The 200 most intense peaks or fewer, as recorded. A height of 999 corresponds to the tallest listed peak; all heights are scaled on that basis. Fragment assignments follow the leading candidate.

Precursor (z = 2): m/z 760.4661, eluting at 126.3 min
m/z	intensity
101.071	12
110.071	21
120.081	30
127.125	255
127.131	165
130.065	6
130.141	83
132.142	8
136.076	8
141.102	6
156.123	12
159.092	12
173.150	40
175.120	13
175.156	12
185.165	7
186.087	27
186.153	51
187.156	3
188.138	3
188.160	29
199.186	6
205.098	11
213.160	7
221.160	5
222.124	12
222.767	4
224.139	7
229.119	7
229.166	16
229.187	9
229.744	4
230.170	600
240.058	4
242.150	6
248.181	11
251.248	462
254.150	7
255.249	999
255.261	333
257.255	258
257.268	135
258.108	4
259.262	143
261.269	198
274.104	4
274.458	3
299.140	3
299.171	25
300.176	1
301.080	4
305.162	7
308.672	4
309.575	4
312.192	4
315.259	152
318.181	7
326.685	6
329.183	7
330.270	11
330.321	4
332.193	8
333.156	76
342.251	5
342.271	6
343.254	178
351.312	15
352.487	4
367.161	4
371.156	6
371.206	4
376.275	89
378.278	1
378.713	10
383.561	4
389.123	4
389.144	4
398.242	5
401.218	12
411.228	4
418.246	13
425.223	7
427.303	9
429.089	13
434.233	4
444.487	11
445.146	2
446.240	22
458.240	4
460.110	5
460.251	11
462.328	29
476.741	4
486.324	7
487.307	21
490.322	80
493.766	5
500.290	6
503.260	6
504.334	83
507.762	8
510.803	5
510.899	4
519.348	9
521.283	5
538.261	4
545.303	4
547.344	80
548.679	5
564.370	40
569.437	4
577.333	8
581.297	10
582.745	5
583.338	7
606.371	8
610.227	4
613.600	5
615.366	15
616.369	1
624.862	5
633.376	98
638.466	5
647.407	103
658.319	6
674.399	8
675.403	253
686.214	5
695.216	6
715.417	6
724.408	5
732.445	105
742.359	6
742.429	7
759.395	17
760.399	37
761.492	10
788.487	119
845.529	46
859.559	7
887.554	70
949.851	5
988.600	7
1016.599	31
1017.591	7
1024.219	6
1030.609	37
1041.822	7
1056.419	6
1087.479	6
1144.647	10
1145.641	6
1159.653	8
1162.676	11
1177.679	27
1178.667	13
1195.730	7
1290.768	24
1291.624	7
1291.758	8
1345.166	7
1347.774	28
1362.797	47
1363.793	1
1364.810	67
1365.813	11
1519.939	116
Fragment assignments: 101.07 Imm-Q; 120.08 Imm-F; 127.13 tag reporter; 127.13 tag reporter; 130.14 tag reporter; 230.17 cleaved tag; 299.17 internal-GQI; 300.18 internal-GQI 13C; 315.26 a1+; 333.16 internal-FGQ; 343.25 b1+; 376.28 y1+; 398.24 internal-GQIV; 446.24 internal-FGQI; 462.33 a2+; 486.32 y2-H2O+; 487.31 y2-NH3+; 490.32 b2+; 504.33 y2+; 519.35 a3+; 547.34 b3+; 615.37 y3-H2O+; 616.37 y3-H2O+ 13C; 633.38 y3+; 647.41 a4+; 675.40 b4+; 715.42 y4-NH3+; 732.45 y4+; 788.49 b5+; 845.53 y5+; 859.56 a6+; 887.55 b6+; 988.60 a7+; 1016.60 b7+; 1030.61 y7+; 1144.65 b8+; 1145.64 b8+ 13C; 1177.68 y8+
Putative peptide: (tmt)-LFGQIVEQK(tmt)
Reliability: 0.99
Modifications: a TMT 6/10/11-plex tag on the N-terminus and a TMT 6/10/11-plex tag on K9 | Monoisotopic mass: 1518.9176 Da | Intensity explained: 44% | Cleavages seen: 8 of 8 | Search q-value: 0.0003 | From protein: D-amino-acid oxidase (A0A3Q2DJQ6) | Location: 298-306 | Precursor neutral mass: 1518.918 Da | Order taken from the database: none

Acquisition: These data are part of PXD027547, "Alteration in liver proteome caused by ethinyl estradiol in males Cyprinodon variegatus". The analysed material came from Cyprinodon variegatus. Conditions of this sample: run type: fraction series; material: liver; sex: male; TMT mix: 5 ethinyl estradiol 100 ng/L pools and 5 solvent control (DMSO) pools; time: 7 days exposure. Protease for the digest: trypsin. MS instrument: LTQ Orbitrap Elite.